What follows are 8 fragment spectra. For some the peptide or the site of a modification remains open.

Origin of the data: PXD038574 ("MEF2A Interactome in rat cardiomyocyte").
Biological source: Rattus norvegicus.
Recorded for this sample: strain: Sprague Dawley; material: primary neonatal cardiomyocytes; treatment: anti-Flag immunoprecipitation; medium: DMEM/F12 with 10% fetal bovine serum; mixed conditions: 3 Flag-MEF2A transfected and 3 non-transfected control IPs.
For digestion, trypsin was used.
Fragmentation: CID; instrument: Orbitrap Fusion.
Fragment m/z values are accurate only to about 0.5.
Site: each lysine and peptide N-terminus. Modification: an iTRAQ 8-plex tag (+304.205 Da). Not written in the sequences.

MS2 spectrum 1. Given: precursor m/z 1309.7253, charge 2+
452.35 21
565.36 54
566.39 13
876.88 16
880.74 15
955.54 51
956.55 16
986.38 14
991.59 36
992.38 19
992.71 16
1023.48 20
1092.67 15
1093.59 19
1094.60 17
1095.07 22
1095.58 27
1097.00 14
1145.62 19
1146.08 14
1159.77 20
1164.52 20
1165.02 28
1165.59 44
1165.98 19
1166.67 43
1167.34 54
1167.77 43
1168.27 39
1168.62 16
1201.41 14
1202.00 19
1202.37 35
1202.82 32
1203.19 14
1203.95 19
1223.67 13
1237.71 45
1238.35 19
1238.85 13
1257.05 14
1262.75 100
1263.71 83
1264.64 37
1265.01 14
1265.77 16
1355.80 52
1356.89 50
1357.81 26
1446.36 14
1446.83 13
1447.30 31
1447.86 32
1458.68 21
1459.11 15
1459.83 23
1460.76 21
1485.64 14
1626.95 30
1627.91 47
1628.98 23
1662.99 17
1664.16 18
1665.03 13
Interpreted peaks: 1262.75 -> y11+; 1263.71 -> y11+ iso1; 565.36 -> b2+; 1355.80 -> b10+; 955.54 -> y8+; 1356.89 -> b10+ iso1; 1165.59 -> y10+; 991.59 -> b6+; 1626.95 -> y15+; 1458.68 -> y13+; 452.35 -> b1+; 1159.77 -> b8+; 1664.16 -> b13+ iso1; 1662.99 -> b13+; 956.55 -> y8+ iso1; 566.39 -> b2+ iso1
Rank 1: FIPLSEPAPVPPIPNEQQLAR via the M+1 peak
Probability: 45%
Runners-up: FIPLSEPAPVPPIPNEQQ[+0.9840]LAR 15%; FIPLSEPAPVPPIPNEQ[+0.9840]QLAR 15%; FIPLSEPAPVPPIPN[+0.9840]EQQLAR 10%; none of these 15%

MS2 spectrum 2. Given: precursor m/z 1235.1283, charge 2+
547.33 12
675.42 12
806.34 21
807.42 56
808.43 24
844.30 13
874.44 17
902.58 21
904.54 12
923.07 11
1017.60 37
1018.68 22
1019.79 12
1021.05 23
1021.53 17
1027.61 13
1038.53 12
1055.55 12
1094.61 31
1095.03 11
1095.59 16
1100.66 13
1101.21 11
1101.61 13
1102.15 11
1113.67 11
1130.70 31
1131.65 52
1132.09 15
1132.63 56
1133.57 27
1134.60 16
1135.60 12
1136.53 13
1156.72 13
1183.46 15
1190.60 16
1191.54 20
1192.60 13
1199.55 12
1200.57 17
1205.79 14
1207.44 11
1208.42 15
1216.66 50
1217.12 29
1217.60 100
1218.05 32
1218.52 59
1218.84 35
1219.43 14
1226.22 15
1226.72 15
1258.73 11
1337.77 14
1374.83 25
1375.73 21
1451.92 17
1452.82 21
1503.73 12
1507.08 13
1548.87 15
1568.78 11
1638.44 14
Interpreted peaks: 1132.63 -> b7+; 1017.60 -> b6+; 1133.57 -> b7+ iso1; 1374.83 -> b9+; 1018.68 -> b6+ iso1; 1452.82 -> y10+; 902.58 -> b5+; 1375.73 -> b9+ iso1; 1021.53 -> y6-NH3+; 1095.59 -> y7+; 1226.22 -> precursor-H2O++; 1337.77 -> y9+; 1038.53 -> y6+; 675.42 -> b3+; 547.33 -> b2+
Rank 1: LEQQVDDLEGSLEQ[+0.9840]EK
Probability: 65%
Runners-up: none of these 35%

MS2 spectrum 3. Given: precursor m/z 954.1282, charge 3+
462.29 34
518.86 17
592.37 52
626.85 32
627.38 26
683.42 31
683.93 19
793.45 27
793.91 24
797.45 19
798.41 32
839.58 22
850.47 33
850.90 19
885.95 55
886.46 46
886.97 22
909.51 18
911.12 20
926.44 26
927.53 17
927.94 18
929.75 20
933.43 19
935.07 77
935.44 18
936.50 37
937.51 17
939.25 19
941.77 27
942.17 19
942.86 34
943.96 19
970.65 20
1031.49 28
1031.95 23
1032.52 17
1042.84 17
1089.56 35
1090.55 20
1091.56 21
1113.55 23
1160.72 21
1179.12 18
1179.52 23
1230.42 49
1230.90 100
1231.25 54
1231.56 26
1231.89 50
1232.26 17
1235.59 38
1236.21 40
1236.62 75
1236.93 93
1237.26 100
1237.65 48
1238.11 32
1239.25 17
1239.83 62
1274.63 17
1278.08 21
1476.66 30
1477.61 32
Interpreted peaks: 592.37 -> b3+; 886.46 -> b14++; 1089.56 -> y8+; 462.29 -> b6++; 798.41 -> y6+; 1477.61 -> y12+; 793.45 -> b12++; 926.44 -> y7+; 1179.52 -> b18++; 1031.95 -> b16++; 1113.55 -> b17++; 839.58 -> y14++; 1160.72 -> y9+; 1090.55 -> y8+ iso1; 850.90 -> b13++; 909.51 -> y7-NH3+; 518.86 -> b7++; 927.53 -> y7+ iso1
Rank 1: SEAPPHIFSISDN[+0.9840]AYQYMLTDR
Probability: 40%
Runners-up: SEAPPHIFSISDNAYQYMLTDR via the M+1 peak 10%; none of these 50%

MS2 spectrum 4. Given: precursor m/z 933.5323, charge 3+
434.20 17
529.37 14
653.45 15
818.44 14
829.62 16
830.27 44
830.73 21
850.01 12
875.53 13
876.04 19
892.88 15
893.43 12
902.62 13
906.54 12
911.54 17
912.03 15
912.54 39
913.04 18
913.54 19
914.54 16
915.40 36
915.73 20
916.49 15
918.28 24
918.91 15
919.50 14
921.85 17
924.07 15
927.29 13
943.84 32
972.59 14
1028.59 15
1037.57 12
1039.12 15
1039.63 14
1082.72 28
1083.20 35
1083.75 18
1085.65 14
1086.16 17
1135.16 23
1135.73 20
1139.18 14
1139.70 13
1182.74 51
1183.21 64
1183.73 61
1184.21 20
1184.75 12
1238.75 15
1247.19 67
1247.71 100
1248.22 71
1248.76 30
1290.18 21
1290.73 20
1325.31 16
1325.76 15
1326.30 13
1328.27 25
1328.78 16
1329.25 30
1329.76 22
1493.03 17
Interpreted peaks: 1183.73 -> y12+ or b21++; 1182.74 -> y24++; 912.54 -> y9+; 943.84 -> b16++; 1082.72 -> y22++; 1135.16 -> b20++; 1493.03 -> y15+; 911.54 -> y18++; 434.20 -> b1+; 1039.12 -> y21++; 653.45 -> b10++; 1028.59 -> b18++; 1085.65 -> b19++; 1139.18 -> y23++; 529.37 -> y5+; 875.53 -> y17++; 927.29 -> precursor-H2O+++; 906.54 -> b6+
Rank 1: ESLSGQAATRPLVATVGLNVPASVR via the M+1 peak
Probability: 85%
Runners-up: none of these 15%
Modified residues: only the fixed ones; Elemental formula: C114[13C]7H209N36[15N]O38; Calculated mass: 2796.5764 Da

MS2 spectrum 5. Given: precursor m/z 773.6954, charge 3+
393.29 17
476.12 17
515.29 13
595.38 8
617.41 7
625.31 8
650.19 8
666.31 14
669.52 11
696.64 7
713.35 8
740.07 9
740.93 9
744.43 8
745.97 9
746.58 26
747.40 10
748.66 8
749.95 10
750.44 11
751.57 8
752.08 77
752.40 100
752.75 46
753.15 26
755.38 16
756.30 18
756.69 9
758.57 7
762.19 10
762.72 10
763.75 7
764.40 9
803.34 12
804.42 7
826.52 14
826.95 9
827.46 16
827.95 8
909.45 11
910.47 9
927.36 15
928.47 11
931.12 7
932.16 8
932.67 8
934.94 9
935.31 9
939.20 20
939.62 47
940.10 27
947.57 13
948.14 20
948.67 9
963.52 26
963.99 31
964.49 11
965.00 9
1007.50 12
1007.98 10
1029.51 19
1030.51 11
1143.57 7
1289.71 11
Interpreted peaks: 963.52 -> b15++; 1029.51 -> y9+; 393.29 -> y3+; 666.31 -> y6+; 826.52 -> b5+; 515.29 -> y9++; 803.34 -> y7+; 1030.51 -> y9+ iso1; 1289.71 -> b9+; 826.95 -> b12++; 595.38 -> y5+; 713.35 -> b4+; 758.57 -> b11++; 1143.57 -> y10+; 804.42 -> y7+ iso1; 696.64 -> y12++
Rank 1: GFGFITFTNPEHASDAM[+15.9949]R via the M+1 peak
Probability: 75%
Runners-up: GFGFITFTN[+0.9840]PEHASDAM[+15.9949]R 10%; none of these 15%

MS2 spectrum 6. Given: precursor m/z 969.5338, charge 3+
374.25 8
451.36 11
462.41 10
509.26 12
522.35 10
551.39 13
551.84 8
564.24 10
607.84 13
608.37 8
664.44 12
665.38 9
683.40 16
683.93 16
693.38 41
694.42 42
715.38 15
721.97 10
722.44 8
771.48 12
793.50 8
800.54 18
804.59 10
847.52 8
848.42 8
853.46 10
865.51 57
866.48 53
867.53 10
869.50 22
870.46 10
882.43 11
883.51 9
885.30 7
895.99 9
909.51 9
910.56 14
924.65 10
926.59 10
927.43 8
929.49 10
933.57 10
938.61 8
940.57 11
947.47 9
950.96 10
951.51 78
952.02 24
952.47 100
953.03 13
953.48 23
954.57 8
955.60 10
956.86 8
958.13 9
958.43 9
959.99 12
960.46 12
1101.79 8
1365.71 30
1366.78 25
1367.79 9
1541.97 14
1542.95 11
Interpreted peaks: 1365.71 -> y10+; 1366.78 -> y10+ iso1; 683.40 -> y10++; 1541.97 -> b13+; 771.48 -> b13++; 664.44 -> b11++; 451.36 -> y1+; 1542.95 -> b13+ iso1; 522.35 -> y2+; 721.97 -> b12++; 1101.79 -> b9+; 938.61 -> y6+
Rank 1: LVGQGATAVLLDVPNSEGETEAK
Probability: 90%
Runners-up: nothing close
Modified residues: only the fixed ones; Elemental formula: C112[13C]14H212N32[15N]2O43; Calculated mass: 2905.5858 Da; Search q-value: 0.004

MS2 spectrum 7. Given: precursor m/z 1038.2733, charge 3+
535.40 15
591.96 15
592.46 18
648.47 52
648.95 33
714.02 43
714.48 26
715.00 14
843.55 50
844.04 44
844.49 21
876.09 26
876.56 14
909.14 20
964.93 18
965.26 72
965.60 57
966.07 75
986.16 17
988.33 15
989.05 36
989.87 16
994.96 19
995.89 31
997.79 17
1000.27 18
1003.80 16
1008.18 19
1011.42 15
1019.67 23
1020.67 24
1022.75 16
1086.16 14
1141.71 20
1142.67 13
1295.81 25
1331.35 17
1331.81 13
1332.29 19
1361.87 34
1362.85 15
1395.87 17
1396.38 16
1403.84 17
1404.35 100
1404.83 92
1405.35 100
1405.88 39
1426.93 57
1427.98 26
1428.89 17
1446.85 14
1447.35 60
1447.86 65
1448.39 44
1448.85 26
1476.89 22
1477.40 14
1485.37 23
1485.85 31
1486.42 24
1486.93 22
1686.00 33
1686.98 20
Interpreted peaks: 1426.93 -> b7+; 965.60 -> y12++; 648.47 -> b6++; 843.55 -> y10++; 714.02 -> b7++; 1361.87 -> y7+; 1686.00 -> y10+; 876.09 -> b10++; 1427.98 -> b7+ iso1; 1295.81 -> b6+; 1141.71 -> y5+; 1686.98 -> y10+ iso1; 909.14 -> y11++; 986.16 -> b12++; 997.79 -> y3+; 535.40 -> b4++; 1362.85 -> y7+ iso1; 591.96 -> b5++; 1086.16 -> y14++; 1142.67 -> y5+ iso1
Rank 1: FKGQILMPNIGYGSNKK via the M+1 peak
Probability: 55%
Runners-up: FKGQILMPNIGYGSN[+0.9840]KK 15%; FKGQILMPN[+0.9840]IGYGSNKK 10%; none of these 20%

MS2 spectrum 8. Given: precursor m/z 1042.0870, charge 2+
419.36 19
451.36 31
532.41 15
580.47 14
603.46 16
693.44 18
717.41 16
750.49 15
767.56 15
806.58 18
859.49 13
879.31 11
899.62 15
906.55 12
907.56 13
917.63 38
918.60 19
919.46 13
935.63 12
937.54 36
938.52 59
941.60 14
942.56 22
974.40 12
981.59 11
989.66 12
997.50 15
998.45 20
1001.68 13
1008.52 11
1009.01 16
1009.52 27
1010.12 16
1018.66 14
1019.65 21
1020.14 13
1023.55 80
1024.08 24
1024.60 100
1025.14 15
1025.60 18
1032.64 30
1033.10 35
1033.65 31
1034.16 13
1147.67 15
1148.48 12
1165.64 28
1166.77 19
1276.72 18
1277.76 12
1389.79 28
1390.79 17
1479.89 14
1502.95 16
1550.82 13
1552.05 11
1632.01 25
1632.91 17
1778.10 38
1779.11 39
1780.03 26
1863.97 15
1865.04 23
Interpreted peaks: 917.63 -> b6+; 451.36 -> y1+; 1032.64 -> precursor-H2O++; 1389.79 -> b10+; 1165.64 -> y7+; 1632.01 -> b12+; 1166.77 -> y7+ iso1; 419.36 -> b1+; 1276.72 -> b9+; 693.44 -> y3+; 806.58 -> y4+; 1632.91 -> b12+ iso1; 1390.79 -> b10+ iso1; 1502.95 -> b11+; 603.46 -> b3+; 717.41 -> b4+; 1147.67 -> b8+; 532.41 -> b2+; 899.62 -> b6-H2O+; 1018.66 -> b7+; 580.47 -> y2+; 1479.89 -> y10+; 1550.82 -> y11+; 1001.68 -> b7-NH3+; 1148.48 -> b8+ iso1; 935.63 -> y5+; 1277.76 -> b9+ iso1
Rank 1: NLANTVTEEILEK via the M+1 peak
Probability: 90%
Runners-up: nothing close
Modified residues: only the fixed ones; Elemental formula: C77[13C]14H156N22[15N]2O30; Calculated mass: 2081.1830 Da